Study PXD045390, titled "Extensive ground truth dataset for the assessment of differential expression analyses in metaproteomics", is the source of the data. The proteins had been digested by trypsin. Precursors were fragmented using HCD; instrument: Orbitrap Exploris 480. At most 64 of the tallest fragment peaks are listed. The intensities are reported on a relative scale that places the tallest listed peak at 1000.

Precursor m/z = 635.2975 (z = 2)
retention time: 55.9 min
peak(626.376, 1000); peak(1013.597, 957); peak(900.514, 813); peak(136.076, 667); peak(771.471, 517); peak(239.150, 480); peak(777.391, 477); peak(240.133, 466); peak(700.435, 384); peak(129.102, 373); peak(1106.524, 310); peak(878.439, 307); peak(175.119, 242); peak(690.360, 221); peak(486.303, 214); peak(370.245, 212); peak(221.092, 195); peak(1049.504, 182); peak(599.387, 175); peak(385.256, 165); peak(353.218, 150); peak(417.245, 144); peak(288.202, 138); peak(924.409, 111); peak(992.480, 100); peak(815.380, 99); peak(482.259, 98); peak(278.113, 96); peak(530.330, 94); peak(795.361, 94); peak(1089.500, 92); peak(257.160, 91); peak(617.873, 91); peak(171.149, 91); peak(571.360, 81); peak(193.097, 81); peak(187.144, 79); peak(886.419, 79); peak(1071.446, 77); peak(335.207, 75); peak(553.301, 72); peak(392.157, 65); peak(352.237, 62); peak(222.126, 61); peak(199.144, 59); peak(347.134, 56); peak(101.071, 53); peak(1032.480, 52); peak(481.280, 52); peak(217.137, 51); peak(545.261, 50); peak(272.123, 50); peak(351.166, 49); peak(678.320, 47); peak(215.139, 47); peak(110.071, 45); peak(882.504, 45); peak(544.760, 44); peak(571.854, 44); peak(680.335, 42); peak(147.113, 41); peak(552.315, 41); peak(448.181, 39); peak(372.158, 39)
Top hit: YGGNTSC(+57.02)IEIR - almost certain
Mods: carbamidomethylation on C7; Chemical formula: C52H84N16O19S; Explained intensity: 31%; Backbone bonds with an ion: 10 of 10; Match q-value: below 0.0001; Residues whose order the peaks leave open: none
Identified fragments: 136.076 -> imm Y, 777.391 -> y6, 1106.524 -> y10, 878.439 -> y7, 175.119 -> y1, 690.360 -> y5, 221.092 -> b2, 1049.504 -> y9, 417.245 -> y3, 288.202 -> y2, 992.480 -> y8, 278.113 -> b3, 530.330 -> y4, 1089.500 -> y10-NH3, 193.097 -> a2, 392.157 -> b4, 1032.480 -> y9-NH3, 545.261 -> y10-H2O^2 iso1, 544.760 -> y10-H2O^2
Further peaks fit a co-eluting peptide: QKIEATITPIR, 2+, precursor 635.38. Ions: 257.160 -> b2, 370.245 -> b3, 385.256 -> y3, 486.303 -> y4, 599.387 -> y5, 700.435 -> y6, 771.471 -> y7, 900.514 -> y8, 1013.597 -> y9